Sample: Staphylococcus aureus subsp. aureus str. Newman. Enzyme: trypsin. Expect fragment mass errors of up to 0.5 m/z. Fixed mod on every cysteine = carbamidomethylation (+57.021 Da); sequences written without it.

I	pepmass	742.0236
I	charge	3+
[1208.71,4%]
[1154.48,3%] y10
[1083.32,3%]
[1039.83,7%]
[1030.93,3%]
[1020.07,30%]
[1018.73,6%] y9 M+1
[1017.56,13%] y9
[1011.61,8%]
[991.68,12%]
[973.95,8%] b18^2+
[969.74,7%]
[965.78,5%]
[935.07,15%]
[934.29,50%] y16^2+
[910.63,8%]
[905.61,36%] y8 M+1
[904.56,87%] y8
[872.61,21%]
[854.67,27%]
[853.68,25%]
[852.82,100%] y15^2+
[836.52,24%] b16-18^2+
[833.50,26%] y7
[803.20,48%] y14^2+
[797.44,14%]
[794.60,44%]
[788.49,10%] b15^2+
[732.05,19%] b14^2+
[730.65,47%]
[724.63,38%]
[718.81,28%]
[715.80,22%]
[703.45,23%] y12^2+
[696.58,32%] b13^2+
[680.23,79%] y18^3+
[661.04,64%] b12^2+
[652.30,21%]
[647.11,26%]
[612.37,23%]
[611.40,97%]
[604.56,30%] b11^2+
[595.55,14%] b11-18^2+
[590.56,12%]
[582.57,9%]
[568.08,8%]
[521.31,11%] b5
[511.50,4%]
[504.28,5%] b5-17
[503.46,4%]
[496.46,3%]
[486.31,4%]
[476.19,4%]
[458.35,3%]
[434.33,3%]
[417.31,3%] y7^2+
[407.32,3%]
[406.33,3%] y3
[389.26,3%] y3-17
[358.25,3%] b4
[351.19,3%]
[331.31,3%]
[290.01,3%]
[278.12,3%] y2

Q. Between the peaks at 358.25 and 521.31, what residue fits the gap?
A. Observed 163.06, residue mass 163.06, matched to tyrosine (Y).

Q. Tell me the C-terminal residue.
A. Lysine, i.e. K.

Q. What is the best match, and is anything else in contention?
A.
- ADGNYVQAHNHIAALNEQMK 0.99

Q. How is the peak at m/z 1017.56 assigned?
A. You are looking at y9 at m/z 1017.56, which corresponds to the last 9 residues (IAALNEQMK), charge 1+.